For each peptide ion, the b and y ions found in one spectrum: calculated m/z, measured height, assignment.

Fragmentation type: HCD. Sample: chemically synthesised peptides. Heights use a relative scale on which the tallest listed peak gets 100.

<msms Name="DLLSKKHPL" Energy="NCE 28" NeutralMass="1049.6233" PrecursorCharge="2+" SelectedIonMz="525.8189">
<peak_list>
<Peak mz="132.102" intensity="2" ion="y1"/>
<Peak mz="229.118" intensity="32" ion="b2"/>
<Peak mz="229.155" intensity="100" ion="y2"/>
<Peak mz="342.202" intensity="10" ion="b3"/>
<Peak mz="355.221" intensity="7" ion="y6++"/>
<Peak mz="366.214" intensity="13" ion="y3"/>
<Peak mz="411.763" intensity="44" ion="y7++"/>
<Peak mz="429.234" intensity="5" ion="b4"/>
<Peak mz="460.272" intensity="7" ion="b8++"/>
<Peak mz="468.305" intensity="24" ion="y8++"/>
<Peak mz="494.309" intensity="7" ion="y4"/>
<Peak mz="622.404" intensity="7" ion="y5"/>
<Peak mz="685.424" intensity="10" ion="b6"/>
<Peak mz="709.436" intensity="31" ion="y6"/>
<Peak mz="822.520" intensity="21" ion="y7"/>
</peak_list>
</msms>

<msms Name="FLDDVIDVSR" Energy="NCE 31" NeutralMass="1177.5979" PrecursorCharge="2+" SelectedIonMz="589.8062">
<peak_list>
<Peak mz="175.119" intensity="2" ion="y1"/>
<Peak mz="261.160" intensity="21" ion="b2"/>
<Peak mz="262.151" intensity="5" ion="y2"/>
<Peak mz="361.219" intensity="12" ion="y3"/>
<Peak mz="376.187" intensity="8" ion="b3"/>
<Peak mz="476.246" intensity="18" ion="y4"/>
<Peak mz="491.214" intensity="10" ion="b4"/>
<Peak mz="516.272" intensity="1" ion="y9++"/>
<Peak mz="589.330" intensity="49" ion="y5"/>
<Peak mz="688.399" intensity="19" ion="y6"/>
<Peak mz="803.426" intensity="23" ion="y7"/>
<Peak mz="918.453" intensity="100" ion="y8"/>
<Peak mz="1031.537" intensity="12" ion="y9"/>
</peak_list>
</msms>

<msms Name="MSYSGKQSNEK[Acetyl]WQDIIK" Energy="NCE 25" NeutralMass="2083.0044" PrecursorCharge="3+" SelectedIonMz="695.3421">
<peak_list>
<Peak mz="147.113" intensity="7" ion="y1"/>
<Peak mz="219.080" intensity="20" ion="b2"/>
<Peak mz="260.197" intensity="6" ion="y2"/>
<Peak mz="373.281" intensity="5" ion="y3"/>
<Peak mz="382.143" intensity="2" ion="b3"/>
<Peak mz="401.727" intensity="2" ion="y6++"/>
<Peak mz="469.175" intensity="2" ion="b4"/>
<Peak mz="486.779" intensity="5" ion="y7++"/>
<Peak mz="488.308" intensity="6" ion="y4"/>
<Peak mz="551.301" intensity="1" ion="y8++"/>
<Peak mz="616.366" intensity="11" ion="y5"/>
<Peak mz="641.790" intensity="7" ion="b11++"/>
<Peak mz="734.830" intensity="2" ion="b12++"/>
<Peak mz="779.915" intensity="4" ion="y12++"/>
<Peak mz="802.446" intensity="27" ion="y6"/>
<Peak mz="808.426" intensity="30" ion="y13++"/>
<Peak mz="851.942" intensity="60" ion="y14++"/>
<Peak mz="856.373" intensity="4" ion="b14++"/>
<Peak mz="912.915" intensity="2" ion="b15++"/>
<Peak mz="933.473" intensity="93" ion="y15++"/>
<Peak mz="972.551" intensity="12" ion="y7"/>
<Peak mz="976.989" intensity="100" ion="y16++"/>
<Peak mz="1101.594" intensity="4" ion="y8"/>
<Peak mz="1112.468" intensity="4" ion="b10"/>
<Peak mz="1282.573" intensity="2" ion="b11"/>
<Peak mz="1302.669" intensity="2" ion="y10"/>
</peak_list>
</msms>

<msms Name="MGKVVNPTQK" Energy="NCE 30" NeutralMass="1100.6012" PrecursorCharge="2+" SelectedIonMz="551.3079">
<peak_list>
<Peak mz="147.113" intensity="37" ion="y1"/>
<Peak mz="275.171" intensity="10" ion="y2"/>
<Peak mz="317.164" intensity="31" ion="b3"/>
<Peak mz="416.233" intensity="71" ion="b4"/>
<Peak mz="457.277" intensity="46" ion="y8++"/>
<Peak mz="473.272" intensity="44" ion="y4"/>
<Peak mz="485.788" intensity="61" ion="y9++"/>
<Peak mz="515.301" intensity="24" ion="b5"/>
<Peak mz="587.315" intensity="51" ion="y5"/>
<Peak mz="629.344" intensity="18" ion="b6"/>
<Peak mz="686.383" intensity="100" ion="y6"/>
<Peak mz="785.452" intensity="91" ion="y7"/>
<Peak mz="827.444" intensity="8" ion="b8"/>
<Peak mz="955.503" intensity="12" ion="b9"/>
<Peak mz="970.568" intensity="27" ion="y9"/>
</peak_list>
</msms>

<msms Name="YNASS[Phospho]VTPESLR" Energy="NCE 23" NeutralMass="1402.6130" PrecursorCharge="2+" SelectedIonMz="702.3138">
<peak_list>
<Peak mz="175.119" intensity="9" ion="y1"/>
<Peak mz="278.114" intensity="56" ion="b2"/>
<Peak mz="288.203" intensity="4" ion="y2"/>
<Peak mz="349.151" intensity="41" ion="b3"/>
<Peak mz="375.235" intensity="8" ion="y3"/>
<Peak mz="436.183" intensity="11" ion="b4"/>
<Peak mz="563.761" intensity="15" ion="y10++"/>
<Peak mz="601.330" intensity="100" ion="y5"/>
<Peak mz="620.782" intensity="13" ion="y11++"/>
<Peak mz="801.446" intensity="12" ion="y7"/>
<Peak mz="803.297" intensity="17" ion="b7"/>
<Peak mz="968.445" intensity="21" ion="y8"/>
<Peak mz="1055.477" intensity="30" ion="y9"/>
<Peak mz="1126.514" intensity="32" ion="y10"/>
</peak_list>
</msms>

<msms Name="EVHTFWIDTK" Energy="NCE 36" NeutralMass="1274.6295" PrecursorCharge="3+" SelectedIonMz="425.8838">
<peak_list>
<Peak mz="147.113" intensity="56" ion="y1"/>
<Peak mz="182.097" intensity="2" ion="y3++"/>
<Peak mz="229.118" intensity="10" ion="b2"/>
<Peak mz="248.160" intensity="100" ion="y2"/>
<Peak mz="363.187" intensity="45" ion="y3"/>
<Peak mz="366.177" intensity="17" ion="b3"/>
<Peak mz="467.225" intensity="9" ion="b4"/>
<Peak mz="476.271" intensity="28" ion="y4"/>
<Peak mz="524.267" intensity="3" ion="y8++"/>
<Peak mz="614.293" intensity="2" ion="b5"/>
<Peak mz="662.351" intensity="7" ion="y5"/>
</peak_list>
</msms>

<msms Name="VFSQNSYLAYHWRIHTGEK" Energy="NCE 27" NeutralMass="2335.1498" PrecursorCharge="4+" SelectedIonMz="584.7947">
<peak_list>
<Peak mz="147.113" intensity="14" ion="y1"/>
<Peak mz="247.144" intensity="41" ion="b2"/>
<Peak mz="513.778" intensity="6" ion="y8++"/>
<Peak mz="571.283" intensity="10" ion="y5"/>
<Peak mz="576.278" intensity="22" ion="b5"/>
<Peak mz="582.307" intensity="17" ion="y9++"/>
<Peak mz="587.634" intensity="11" ion="y14+++"/>
<Peak mz="625.648" intensity="10" ion="y15+++"/>
<Peak mz="663.839" intensity="27" ion="y10++"/>
<Peak mz="668.334" intensity="16" ion="y16+++"/>
<Peak mz="668.667" intensity="14" ion="b16+++"/>
<Peak mz="684.367" intensity="6" ion="y6"/>
<Peak mz="697.345" intensity="63" ion="y17+++"/>
<Peak mz="699.357" intensity="59" ion="y11++"/>
<Peak mz="730.689" intensity="5" ion="b18+++"/>
<Peak mz="746.368" intensity="29" ion="y18+++"/>
<Peak mz="755.899" intensity="60" ion="y12++"/>
<Peak mz="837.431" intensity="43" ion="y13++"/>
<Peak mz="880.947" intensity="44" ion="y14++"/>
<Peak mz="937.968" intensity="100" ion="y15++"/>
<Peak mz="939.457" intensity="10" ion="b8"/>
<Peak mz="1001.998" intensity="5" ion="y16++"/>
</peak_list>
</msms>

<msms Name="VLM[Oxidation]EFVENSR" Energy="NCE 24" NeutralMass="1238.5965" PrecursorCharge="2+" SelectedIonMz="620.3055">
<peak_list>
<Peak mz="175.119" intensity="2" ion="y1"/>
<Peak mz="213.160" intensity="29" ion="b2"/>
<Peak mz="262.151" intensity="6" ion="y2"/>
<Peak mz="360.195" intensity="27" ion="b3"/>
<Peak mz="376.194" intensity="13" ion="y3"/>
<Peak mz="489.238" intensity="14" ion="b4"/>
<Peak mz="505.237" intensity="39" ion="y4"/>
<Peak mz="514.229" intensity="100" ion="y8++"/>
<Peak mz="570.771" intensity="48" ion="y9++"/>
<Peak mz="604.305" intensity="43" ion="y5"/>
<Peak mz="636.306" intensity="14" ion="b5"/>
<Peak mz="735.375" intensity="8" ion="b6"/>
<Peak mz="751.373" intensity="47" ion="y6"/>
<Peak mz="864.417" intensity="3" ion="b7"/>
<Peak mz="880.416" intensity="70" ion="y7"/>
<Peak mz="978.460" intensity="1" ion="b8"/>
<Peak mz="1027.451" intensity="60" ion="y8"/>
<Peak mz="1140.535" intensity="3" ion="y9"/>
</peak_list>
</msms>

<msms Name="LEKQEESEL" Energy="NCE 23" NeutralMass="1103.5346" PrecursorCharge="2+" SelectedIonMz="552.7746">
<peak_list>
<Peak mz="132.102" intensity="48" ion="y1"/>
<Peak mz="243.134" intensity="86" ion="b2"/>
<Peak mz="261.145" intensity="15" ion="y2"/>
<Peak mz="348.177" intensity="21" ion="y3"/>
<Peak mz="371.229" intensity="5" ion="b3"/>
<Peak mz="379.190" intensity="4" ion="b6++"/>
<Peak mz="422.706" intensity="14" ion="b7++"/>
<Peak mz="477.219" intensity="10" ion="y4"/>
<Peak mz="487.227" intensity="100" ion="b8++"/>
<Peak mz="496.233" intensity="2" ion="y8++"/>
<Peak mz="499.287" intensity="8" ion="b4"/>
<Peak mz="606.262" intensity="3" ion="y5"/>
<Peak mz="628.330" intensity="21" ion="b5"/>
<Peak mz="734.320" intensity="9" ion="y6"/>
<Peak mz="757.373" intensity="43" ion="b6"/>
<Peak mz="844.405" intensity="43" ion="b7"/>
<Peak mz="862.415" intensity="85" ion="y7"/>
<Peak mz="973.447" intensity="76" ion="b8"/>
<Peak mz="991.458" intensity="27" ion="y8"/>
</peak_list>
</msms>

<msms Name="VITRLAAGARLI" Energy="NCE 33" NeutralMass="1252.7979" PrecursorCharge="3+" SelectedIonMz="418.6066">
<peak_list>
<Peak mz="132.102" intensity="1" ion="y1"/>
<Peak mz="213.160" intensity="3" ion="b2"/>
<Peak mz="235.658" intensity="1" ion="b4++"/>
<Peak mz="245.186" intensity="2" ion="y2"/>
<Peak mz="470.309" intensity="2" ion="b4"/>
<Peak mz="470.806" intensity="3" ion="y9++"/>
<Peak mz="472.324" intensity="1" ion="y4"/>
<Peak mz="521.330" intensity="100" ion="y10++"/>
<Peak mz="529.346" intensity="10" ion="y5"/>
<Peak mz="577.872" intensity="54" ion="y11++"/>
<Peak mz="583.393" intensity="1" ion="b5"/>
<Peak mz="600.383" intensity="8" ion="y6"/>
<Peak mz="654.430" intensity="1" ion="b6"/>
<Peak mz="671.420" intensity="5" ion="y7"/>
<Peak mz="784.504" intensity="5" ion="y8"/>
</peak_list>
</msms>

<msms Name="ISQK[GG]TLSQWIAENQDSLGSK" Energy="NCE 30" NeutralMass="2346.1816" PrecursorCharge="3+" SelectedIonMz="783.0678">
<peak_list>
<Peak mz="147.113" intensity="5" ion="y1"/>
<Peak mz="201.123" intensity="9" ion="b2"/>
<Peak mz="234.145" intensity="5" ion="y2"/>
<Peak mz="291.166" intensity="18" ion="y3"/>
<Peak mz="329.182" intensity="2" ion="b3"/>
<Peak mz="404.250" intensity="9" ion="y4"/>
<Peak mz="491.282" intensity="14" ion="y5"/>
<Peak mz="500.775" intensity="2" ion="b8++"/>
<Peak mz="524.749" intensity="5" ion="y10++"/>
<Peak mz="571.320" intensity="13" ion="b4"/>
<Peak mz="581.291" intensity="3" ion="y11++"/>
<Peak mz="593.814" intensity="10" ion="b9++"/>
<Peak mz="606.309" intensity="18" ion="y6"/>
<Peak mz="650.356" intensity="3" ion="b10++"/>
<Peak mz="672.367" intensity="10" ion="b5"/>
<Peak mz="734.368" intensity="10" ion="y7"/>
<Peak mz="785.452" intensity="12" ion="b6"/>
<Peak mz="848.411" intensity="33" ion="y8"/>
<Peak mz="872.484" intensity="6" ion="b7"/>
<Peak mz="977.453" intensity="34" ion="y9"/>
<Peak mz="1000.542" intensity="23" ion="b8"/>
<Peak mz="1048.491" intensity="100" ion="y10"/>
<Peak mz="1057.529" intensity="3" ion="b18++"/>
<Peak mz="1161.575" intensity="25" ion="y11"/>
<Peak mz="1186.621" intensity="14" ion="b9"/>
<Peak mz="1347.654" intensity="6" ion="y12"/>
</peak_list>
</msms>